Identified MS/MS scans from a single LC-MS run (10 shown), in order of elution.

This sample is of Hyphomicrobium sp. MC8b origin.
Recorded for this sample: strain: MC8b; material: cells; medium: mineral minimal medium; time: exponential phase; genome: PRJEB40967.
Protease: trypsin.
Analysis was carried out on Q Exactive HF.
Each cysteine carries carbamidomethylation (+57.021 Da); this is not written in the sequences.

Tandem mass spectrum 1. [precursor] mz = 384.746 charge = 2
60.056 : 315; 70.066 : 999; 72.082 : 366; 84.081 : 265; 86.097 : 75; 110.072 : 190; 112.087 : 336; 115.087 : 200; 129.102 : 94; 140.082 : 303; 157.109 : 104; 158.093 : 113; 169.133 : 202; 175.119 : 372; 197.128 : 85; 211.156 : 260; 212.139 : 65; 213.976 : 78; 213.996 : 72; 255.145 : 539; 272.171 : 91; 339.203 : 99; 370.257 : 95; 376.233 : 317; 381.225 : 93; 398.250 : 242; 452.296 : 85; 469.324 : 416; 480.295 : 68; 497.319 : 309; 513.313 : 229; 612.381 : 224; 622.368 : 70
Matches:
1) RVAAVPR (99%)
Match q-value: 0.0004; Observed mass: 767.477 Da
Matched peaks:
mz,ion
175.12,y1
272.17,y2
513.31,y5
612.38,y6
398.25,b4
497.32,b5
157.11,y1-H2O
158.09,y1-NH3
255.15,y2-NH3
381.23,b4-NH3
480.30,b5-NH3
370.26,a4
469.32,a5
376.23,precursor-NH3++
169.13,internal VP-CO
197.13,internal VP
339.20,internal AAVP
70.07,imm. P
72.08,imm. V
112.09,imm. R-NH3

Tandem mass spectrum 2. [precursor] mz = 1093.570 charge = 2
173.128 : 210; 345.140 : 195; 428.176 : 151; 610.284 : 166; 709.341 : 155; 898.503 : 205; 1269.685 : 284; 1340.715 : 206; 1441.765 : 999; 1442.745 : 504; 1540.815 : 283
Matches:
1) TVTNETVTAEELGGAKVHTTK (90%)
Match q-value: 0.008; Protein match: Propionyl-CoA carboxylase beta chain (HYPDE_29748, N0B2A1); Observed mass: 2185.125 Da
Matched peaks:
mz,ion
898.50,y9
1269.69,y12
1340.72,y13
1441.77,y14
1540.82,y15
173.13,a2
345.14,internal TNE

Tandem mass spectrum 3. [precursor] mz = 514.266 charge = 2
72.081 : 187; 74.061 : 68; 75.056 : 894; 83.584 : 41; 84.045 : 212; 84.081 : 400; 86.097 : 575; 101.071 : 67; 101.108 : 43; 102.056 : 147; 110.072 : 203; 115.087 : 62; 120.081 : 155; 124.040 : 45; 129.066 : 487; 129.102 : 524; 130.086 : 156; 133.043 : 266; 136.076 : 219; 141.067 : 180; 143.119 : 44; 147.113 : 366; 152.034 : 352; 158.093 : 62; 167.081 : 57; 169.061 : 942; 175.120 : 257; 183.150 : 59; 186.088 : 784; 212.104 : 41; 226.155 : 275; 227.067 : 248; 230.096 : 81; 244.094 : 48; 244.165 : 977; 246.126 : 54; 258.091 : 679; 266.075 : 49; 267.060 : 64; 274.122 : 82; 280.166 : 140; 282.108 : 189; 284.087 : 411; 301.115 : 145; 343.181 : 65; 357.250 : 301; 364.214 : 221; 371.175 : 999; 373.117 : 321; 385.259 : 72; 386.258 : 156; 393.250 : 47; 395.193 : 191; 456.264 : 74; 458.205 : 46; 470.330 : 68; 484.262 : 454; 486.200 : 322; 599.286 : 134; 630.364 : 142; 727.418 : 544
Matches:
1) GQDPCILPK (99%)
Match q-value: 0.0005; Observed mass: 1026.517 Da
Matched peaks:
mz,ion
147.11,y1
244.17,y2
357.25,y3
470.33,y4
630.36,y5
727.42,y6
364.21,y6++
186.09,b2
301.12,b3
129.10,y1-H2O
130.09,y1-NH3
226.16,y2-H2O
169.06,b2-NH3
284.09,b3-NH3
158.09,a2
371.18,internal PCI
373.12,internal DPC
484.26,internal PCIL
486.20,internal DPCI
84.05,imm. Q-NH3
84.08,imm. K-NH3
86.10,imm. L/I
101.07,imm. Q
101.11,imm. K
133.04,imm. C(cam)

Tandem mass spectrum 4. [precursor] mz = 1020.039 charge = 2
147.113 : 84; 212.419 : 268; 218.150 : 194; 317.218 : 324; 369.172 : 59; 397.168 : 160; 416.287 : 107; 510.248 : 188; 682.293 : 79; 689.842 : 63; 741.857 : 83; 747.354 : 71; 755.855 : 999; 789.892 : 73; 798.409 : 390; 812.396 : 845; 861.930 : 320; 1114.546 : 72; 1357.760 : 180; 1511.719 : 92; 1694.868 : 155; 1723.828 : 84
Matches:
1) MAGHLGDERVTTQNLVVAK (90%)
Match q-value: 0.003; Protein match: Large ribosomal subunit protein uL3 (rplC, N0B3W3); Observed mass: 2038.063 Da
Matched peaks:
mz,ion
147.11,y1
218.15,y2
317.22,y3
416.29,y4
397.17,b4
510.25,b5
682.29,b7
755.86,b14++
812.40,b15++
861.93,b16++
369.17,a4

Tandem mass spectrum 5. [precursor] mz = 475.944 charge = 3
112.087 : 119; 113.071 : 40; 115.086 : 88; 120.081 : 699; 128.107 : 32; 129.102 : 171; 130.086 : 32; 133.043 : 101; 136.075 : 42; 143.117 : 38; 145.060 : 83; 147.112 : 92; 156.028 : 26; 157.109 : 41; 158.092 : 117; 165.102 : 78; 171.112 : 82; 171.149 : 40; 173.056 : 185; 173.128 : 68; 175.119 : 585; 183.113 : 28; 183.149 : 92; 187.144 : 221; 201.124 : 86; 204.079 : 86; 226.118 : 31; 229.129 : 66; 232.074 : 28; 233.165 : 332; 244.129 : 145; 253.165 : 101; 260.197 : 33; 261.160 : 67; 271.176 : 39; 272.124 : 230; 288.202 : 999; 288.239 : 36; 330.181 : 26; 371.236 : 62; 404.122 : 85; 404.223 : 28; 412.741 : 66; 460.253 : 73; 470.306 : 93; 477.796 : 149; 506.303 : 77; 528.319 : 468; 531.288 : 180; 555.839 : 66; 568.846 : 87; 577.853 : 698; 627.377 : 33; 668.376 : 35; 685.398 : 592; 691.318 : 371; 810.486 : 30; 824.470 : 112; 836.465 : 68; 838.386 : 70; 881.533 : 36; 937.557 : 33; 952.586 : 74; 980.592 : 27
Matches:
1) DGVVTIRPIAGTAR (99%)
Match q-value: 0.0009; Protein match: Anthranilate synthase component 1 (trpE, N0B4N3); Observed mass: 1424.810 Da
Matched peaks:
mz,ion
175.12,y1
404.22,y4
685.40,y7
477.80,y9++
528.32,y10++
577.85,y11++
173.06,b2
272.12,b3
157.11,y1-H2O
158.09,y1-NH3
229.13,y2-NH3
330.18,y3-NH3
165.10,y3-H2O++
668.38,y7-NH3
824.47,y8-NH3
412.74,y8-NH3++
937.56,y9-NH3
568.85,y11-H2O++
145.06,a2
244.13,a3
173.13,internal VT-CO
183.11,internal VT-H2O
201.12,internal VT
470.31,internal VTIR
112.09,imm. R-NH3

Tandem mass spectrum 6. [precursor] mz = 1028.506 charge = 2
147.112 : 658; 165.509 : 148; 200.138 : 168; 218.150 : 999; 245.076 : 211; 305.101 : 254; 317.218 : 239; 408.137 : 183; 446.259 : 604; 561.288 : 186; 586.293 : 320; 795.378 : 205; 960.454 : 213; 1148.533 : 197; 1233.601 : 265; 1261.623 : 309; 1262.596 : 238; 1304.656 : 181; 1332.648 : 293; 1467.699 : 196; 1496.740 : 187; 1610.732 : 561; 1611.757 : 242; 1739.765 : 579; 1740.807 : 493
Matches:
1) VSADRGWTSTSIAYDEVAK (99%)
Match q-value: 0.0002; Protein match: Elongation factor Tu (tuf, A0A1I7ND00); Observed mass: 2054.997 Da
Matched peaks:
mz,ion
147.11,y1
218.15,y2
317.22,y3
446.26,y4
561.29,y5
795.38,y7
586.29,b6
960.45,b9
1148.53,b11
1261.62,b12
1332.65,b13
1610.73,b15
1739.77,b16
200.14,y2-H2O
1304.66,a13
245.08,internal DE
408.14,internal YDE

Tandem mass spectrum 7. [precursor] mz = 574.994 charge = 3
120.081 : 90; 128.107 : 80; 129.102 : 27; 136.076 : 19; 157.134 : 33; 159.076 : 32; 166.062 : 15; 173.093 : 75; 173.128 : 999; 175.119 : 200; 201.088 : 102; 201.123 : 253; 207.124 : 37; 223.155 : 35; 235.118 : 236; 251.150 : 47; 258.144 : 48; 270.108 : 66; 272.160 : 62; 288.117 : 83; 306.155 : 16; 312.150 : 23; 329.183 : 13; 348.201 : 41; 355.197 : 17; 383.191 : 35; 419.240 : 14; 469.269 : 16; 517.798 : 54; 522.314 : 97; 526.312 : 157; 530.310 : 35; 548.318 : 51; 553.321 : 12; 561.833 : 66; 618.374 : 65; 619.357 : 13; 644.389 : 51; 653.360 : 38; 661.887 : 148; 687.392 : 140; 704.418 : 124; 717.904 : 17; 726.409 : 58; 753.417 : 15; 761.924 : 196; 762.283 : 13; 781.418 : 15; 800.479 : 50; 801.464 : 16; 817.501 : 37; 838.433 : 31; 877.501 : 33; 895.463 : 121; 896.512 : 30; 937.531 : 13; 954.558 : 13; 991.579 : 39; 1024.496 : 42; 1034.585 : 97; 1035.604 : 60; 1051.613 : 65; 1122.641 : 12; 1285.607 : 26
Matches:
1) SIAESIAPHLPYLRR (99%)
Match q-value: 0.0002; Observed mass: 1721.960 Da
Matched peaks:
mz,ion
175.12,y1
704.42,y5
817.50,y6
954.56,y7
1051.61,y8
526.31,y8++
1122.64,y9
561.83,y9++
618.37,y10++
661.89,y11++
726.41,y12++
761.92,y13++
201.12,b2
272.16,b3
687.39,y5-NH3
800.48,y6-NH3
937.53,y7-NH3
469.27,y7-NH3++
1034.59,y8-NH3
517.80,y8-NH3++
553.32,y9-NH3++
717.90,y12-NH3++
753.42,y13-NH3++
383.19,b4-H2O
173.13,a2
173.09,internal AE-CO
201.09,internal AE
207.12,internal PH-CO
223.16,internal HL-CO
235.12,internal PH
251.15,internal HL
270.11,internal AES-H2O
288.12,internal AES
306.16,internal APH
348.20,internal PHL
419.24,internal IAPH
530.31,internal PYLR
136.08,imm. Y

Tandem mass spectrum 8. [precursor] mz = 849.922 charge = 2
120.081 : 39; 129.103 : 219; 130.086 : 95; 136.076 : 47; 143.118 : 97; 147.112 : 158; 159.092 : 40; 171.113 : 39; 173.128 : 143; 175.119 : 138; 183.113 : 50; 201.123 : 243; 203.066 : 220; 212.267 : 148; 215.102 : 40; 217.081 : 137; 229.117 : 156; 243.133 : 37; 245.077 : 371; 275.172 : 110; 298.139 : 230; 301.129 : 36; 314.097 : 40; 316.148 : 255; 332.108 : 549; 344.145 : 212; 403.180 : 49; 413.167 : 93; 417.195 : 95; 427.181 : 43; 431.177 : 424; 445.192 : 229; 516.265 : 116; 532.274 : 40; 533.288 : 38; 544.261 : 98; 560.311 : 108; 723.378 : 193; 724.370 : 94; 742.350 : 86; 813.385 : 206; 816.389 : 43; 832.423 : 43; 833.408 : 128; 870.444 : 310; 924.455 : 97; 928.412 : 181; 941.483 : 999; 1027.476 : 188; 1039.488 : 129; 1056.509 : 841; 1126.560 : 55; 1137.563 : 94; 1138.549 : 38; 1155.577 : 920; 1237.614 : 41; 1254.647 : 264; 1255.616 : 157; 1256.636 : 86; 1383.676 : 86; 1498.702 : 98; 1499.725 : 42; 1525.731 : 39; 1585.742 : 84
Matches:
1) ISDEVVDAFYREGAK (99%)
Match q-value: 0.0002; Protein match: Methionine adenosyltransferase (SAMN04488557_3453, A0A1I7NTQ4); Observed mass: 1697.829 Da
Matched peaks:
mz,ion
147.11,y1
275.17,y3
560.31,y5
723.38,y6
870.44,y7
941.48,y8
1056.51,y9
1155.58,y10
1254.65,y11
1383.68,y12
1498.70,y13
1585.74,y14
201.12,b2
316.15,b3
445.19,b4
544.26,b5
129.10,y1-H2O
130.09,y1-NH3
924.46,y8-NH3
1039.49,y9-NH3
1137.56,y10-H2O
1138.55,y10-NH3
1237.61,y11-NH3
183.11,b2-H2O
298.14,b3-H2O
427.18,b4-H2O
173.13,a2
417.20,a4
516.27,a5
203.07,internal SD
215.10,internal VD
217.08,internal DE-CO
229.12,internal EV
245.08,internal DE
314.10,internal SDE-H2O
332.11,internal SDE
344.15,internal DEV
431.18,internal SDEV
120.08,imm. F
136.08,imm. Y

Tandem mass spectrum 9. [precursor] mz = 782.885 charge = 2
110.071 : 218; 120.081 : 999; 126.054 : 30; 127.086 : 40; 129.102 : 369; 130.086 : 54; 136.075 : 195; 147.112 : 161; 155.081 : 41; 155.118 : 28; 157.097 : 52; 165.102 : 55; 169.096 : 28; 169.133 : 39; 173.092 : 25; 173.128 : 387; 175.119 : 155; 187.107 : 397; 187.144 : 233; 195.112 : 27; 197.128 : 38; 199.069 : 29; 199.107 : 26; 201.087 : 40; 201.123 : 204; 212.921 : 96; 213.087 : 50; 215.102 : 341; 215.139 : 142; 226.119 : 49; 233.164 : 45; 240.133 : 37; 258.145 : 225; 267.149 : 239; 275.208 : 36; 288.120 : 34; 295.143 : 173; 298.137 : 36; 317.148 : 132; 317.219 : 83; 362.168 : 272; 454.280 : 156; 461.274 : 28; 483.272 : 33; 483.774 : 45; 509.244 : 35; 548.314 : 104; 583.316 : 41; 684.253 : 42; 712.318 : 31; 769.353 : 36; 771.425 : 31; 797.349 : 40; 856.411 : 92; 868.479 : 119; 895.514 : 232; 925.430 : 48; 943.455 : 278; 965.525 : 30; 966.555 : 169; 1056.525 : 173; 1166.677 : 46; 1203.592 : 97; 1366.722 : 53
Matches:
1) DVFFLSGTDEHGLK (99%)
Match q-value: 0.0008; Protein match: Methionine--tRNA ligase (metG, A0A1I7NWB5); Observed mass: 1563.755 Da
Matched peaks:
mz,ion
147.11,y1
317.22,y3
454.28,y4
583.32,y5
856.41,y8
943.46,y9
1056.53,y10
1203.59,y11
215.10,b2
362.17,b3
509.24,b4
129.10,y1-H2O
130.09,y1-NH3
925.43,y9-H2O
187.11,a2
173.13,internal LS-CO
201.12,internal LS
240.13,internal LSG-H2O
258.15,internal LSG
267.15,internal FF-CO
295.14,internal FF
110.07,imm. H
120.08,imm. F

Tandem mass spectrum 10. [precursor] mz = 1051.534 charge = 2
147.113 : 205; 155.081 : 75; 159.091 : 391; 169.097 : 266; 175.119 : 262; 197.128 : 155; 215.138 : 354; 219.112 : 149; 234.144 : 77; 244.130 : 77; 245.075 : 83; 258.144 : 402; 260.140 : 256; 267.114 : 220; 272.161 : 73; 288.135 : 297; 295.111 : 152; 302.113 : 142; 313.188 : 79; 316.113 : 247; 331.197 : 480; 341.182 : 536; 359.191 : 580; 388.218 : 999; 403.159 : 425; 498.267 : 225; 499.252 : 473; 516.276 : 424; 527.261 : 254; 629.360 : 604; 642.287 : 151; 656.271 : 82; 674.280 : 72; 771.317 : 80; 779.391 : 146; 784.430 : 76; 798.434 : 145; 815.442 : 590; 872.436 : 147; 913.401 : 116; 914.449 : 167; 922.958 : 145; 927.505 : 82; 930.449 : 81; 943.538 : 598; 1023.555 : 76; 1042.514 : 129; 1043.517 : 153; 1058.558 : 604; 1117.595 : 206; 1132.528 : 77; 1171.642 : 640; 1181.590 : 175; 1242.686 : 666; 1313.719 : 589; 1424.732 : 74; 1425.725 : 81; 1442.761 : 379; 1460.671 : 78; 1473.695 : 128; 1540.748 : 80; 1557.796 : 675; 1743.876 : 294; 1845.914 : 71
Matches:
1) SGITWDEASLDKWLQGPAK (90%)
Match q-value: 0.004; Protein match: Cytochrome c (SAMN04488557_3871, A0A1I7NVY4); Observed mass: 2101.053 Da
Matched peaks:
mz,ion
147.11,y1
1242.69,y11
1313.72,y12
1442.76,y13
1557.80,y14
779.39,y14++
1743.88,y15
872.44,y15++
922.96,y16++
258.14,b3
359.19,b4
1424.73,y13-H2O
1425.73,y13-NH3
1540.75,y14-NH3
914.45,y16-NH3++
341.18,b4-H2O
527.26,b5-H2O
642.29,b6-H2O
771.32,b7-H2O
331.20,a4
1042.51,precursor-H2O++
272.16,internal GIT
316.11,internal DEA
403.16,internal TWD
159.09,imm. W